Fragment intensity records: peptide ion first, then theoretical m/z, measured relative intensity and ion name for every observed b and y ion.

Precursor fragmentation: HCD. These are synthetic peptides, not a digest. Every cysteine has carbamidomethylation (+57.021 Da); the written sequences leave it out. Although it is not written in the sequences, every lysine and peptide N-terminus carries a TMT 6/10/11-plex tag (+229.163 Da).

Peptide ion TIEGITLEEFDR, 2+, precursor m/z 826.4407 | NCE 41
{175.119, 10000}[y1] {290.146, 700}[y2] {331.218, 5098}[b1] {437.214, 2600}[y3] {444.302, 1801}[b2]
{455.219, 300}[y7²⁺] {566.257, 2400}[y4] {573.345, 2600}[b3] {630.366, 4399}[b4] {695.299, 500}[y5]
{743.450, 2700}[b5] {808.384, 600}[y6] {844.498, 2700}[b6] {909.431, 800}[y7] {957.582, 500}[b7]
{1022.515, 300}[y8] {1079.537, 2300}[y9] {1086.624, 700}[b8] {1208.579, 1000}[y10] {1215.667, 300}[b9]
{1321.663, 900}[y11] {1477.762, 600}[b11]

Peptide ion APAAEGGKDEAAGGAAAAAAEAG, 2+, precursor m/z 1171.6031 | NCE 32
{301.207, 4500}[b1] {469.297, 700}[b3] {540.334, 800}[b4] {669.377, 1600}[b5] {726.398, 400}[b6]
{728.396, 600}[b11²⁺] {763.914, 800}[b12²⁺] {783.420, 400}[b7] {792.425, 800}[b13²⁺] {820.936, 800}[b14²⁺]
{856.454, 2400}[b15²⁺] {891.973, 5698}[b16²⁺] {927.492, 6299}[b17²⁺] {963.010, 10000}[b18²⁺] {998.529, 8901}[b19²⁺]
{1021.503, 800}[y22²⁺] {1034.047, 6602}[b20²⁺] {1098.568, 8799}[b21²⁺] {1134.087, 3301}[b22²⁺] {1140.678, 1000}[b8]
{1255.705, 2900}[b9] {1384.747, 700}[b10]

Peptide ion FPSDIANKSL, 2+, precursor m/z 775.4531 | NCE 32
{377.239, 10000}[b1] {561.323, 300}[b3] {576.392, 500}[y3] {587.337, 1100}[y9²⁺] {666.390, 1801}[b8²⁺]
{676.350, 3799}[b4] {690.435, 1000}[y4] {709.906, 2700}[b9²⁺] {789.434, 600}[b5] {860.472, 600}[b6]
{874.556, 3301}[y6] {974.514, 400}[b7] {989.583, 400}[y7] {1076.615, 300}[y8] {1173.668, 8101}[y9]

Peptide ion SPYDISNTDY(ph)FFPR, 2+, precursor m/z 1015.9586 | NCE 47
{175.119, 7100}[y1] {272.172, 7700}[y2] {317.202, 7998}[b1] {414.255, 200}[b2] {419.240, 1600}[y3]
{566.309, 1200}[y4] {577.318, 1400}[b3] {692.345, 10000}[b4] {805.429, 1300}[b5] {809.338, 2800}[y5]
{892.461, 600}[b6] {924.365, 300}[y6] {1006.504, 300}[b7] {1025.413, 300}[y7] {1222.579, 400}[b9]
{1226.488, 200}[y9]

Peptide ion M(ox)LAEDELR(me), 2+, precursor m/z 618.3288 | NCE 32
{189.135, 4299}[y1] {302.219, 10000}[y2] {377.206, 1000}[b1] {431.261, 4600}[y3] {490.290, 400}[b2]
{546.288, 800}[y4] {561.327, 400}[b3] {675.331, 200}[y5] {690.369, 300}[b4] {746.368, 500}[y6]
{805.396, 800}[b5] {859.452, 600}[y7] {934.439, 1300}[b6] {1047.523, 300}[b7]

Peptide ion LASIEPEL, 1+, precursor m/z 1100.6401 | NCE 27
{343.254, 700}[b1] {358.197, 700}[y3] {414.291, 1200}[b2] {501.323, 1600}[b3] {614.407, 2500}[b4]
{743.450, 10000}[b5] {758.393, 200}[y7] {840.503, 200}[b6] {969.545, 1200}[b7]